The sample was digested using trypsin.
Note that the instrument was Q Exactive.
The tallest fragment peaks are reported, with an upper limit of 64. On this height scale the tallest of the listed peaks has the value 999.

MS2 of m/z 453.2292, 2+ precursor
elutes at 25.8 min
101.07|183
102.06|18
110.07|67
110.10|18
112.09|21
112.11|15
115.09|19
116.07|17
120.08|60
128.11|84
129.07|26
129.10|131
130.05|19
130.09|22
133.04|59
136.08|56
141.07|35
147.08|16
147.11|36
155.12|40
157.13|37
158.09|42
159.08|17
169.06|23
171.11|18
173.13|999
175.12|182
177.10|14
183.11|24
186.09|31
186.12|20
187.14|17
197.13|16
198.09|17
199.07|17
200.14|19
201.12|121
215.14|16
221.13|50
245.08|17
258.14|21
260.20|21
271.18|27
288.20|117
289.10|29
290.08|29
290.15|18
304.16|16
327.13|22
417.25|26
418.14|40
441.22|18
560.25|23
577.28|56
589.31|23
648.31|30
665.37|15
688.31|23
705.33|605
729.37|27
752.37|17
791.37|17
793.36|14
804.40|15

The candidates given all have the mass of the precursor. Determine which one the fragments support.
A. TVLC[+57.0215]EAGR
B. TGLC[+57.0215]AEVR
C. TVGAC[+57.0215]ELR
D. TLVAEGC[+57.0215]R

TVGAC[+57.0215]ELR, candidate C. Matched b and y ions: 4 for A, 3 for B, 9 for C and 3 for D.

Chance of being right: 0.99
Annotation: 173.13 is a2, 705.33 is y6, 101.07 is int(GA-CO), 175.12 is y1, 201.12 is b2, 288.20 is y2, 133.04 is imm(C(cam)), 577.28 is y4, 158.09 is y1-NH3, 418.14 is int(GAC[+57.0215]E), 648.31 is y5, 290.08 is int(C[+57.0215]E), 289.10 is int(GAC[+57.0215]), 271.18 is y2-NH3, 129.07 is int(GA), 417.25 is y3, 183.11 is b2-H2O, 560.25 is y4-NH3, 688.31 is y6-NH3, 112.09 is imm(R-NH3), 258.14 is b3, 102.06 is imm(E), 804.40 is y7